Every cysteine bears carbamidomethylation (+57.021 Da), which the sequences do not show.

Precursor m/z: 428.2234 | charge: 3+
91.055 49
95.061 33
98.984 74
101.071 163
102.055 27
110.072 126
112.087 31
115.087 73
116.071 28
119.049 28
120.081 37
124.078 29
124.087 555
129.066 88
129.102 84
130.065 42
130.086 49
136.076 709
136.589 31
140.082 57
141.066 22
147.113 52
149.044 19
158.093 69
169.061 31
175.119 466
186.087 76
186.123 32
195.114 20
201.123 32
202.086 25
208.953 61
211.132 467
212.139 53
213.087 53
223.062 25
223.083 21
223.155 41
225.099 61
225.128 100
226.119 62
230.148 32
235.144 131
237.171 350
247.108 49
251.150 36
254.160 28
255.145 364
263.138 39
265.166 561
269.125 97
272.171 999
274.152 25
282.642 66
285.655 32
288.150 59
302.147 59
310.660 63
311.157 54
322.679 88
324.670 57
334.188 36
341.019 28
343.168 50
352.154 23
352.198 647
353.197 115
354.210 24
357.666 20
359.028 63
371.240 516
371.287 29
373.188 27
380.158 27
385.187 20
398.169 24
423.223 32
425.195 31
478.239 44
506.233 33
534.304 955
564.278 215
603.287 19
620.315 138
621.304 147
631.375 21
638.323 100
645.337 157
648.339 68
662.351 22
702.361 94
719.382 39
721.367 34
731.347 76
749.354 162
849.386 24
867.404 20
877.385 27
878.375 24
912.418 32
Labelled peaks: none
Suggested sequence: unassigned
Measured neutral mass: 1281.648 Da

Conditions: The analysed material came from Homo sapiens. Proteolytic enzyme: trypsin. Spectra from Q Exactive, fragmentation method HCD.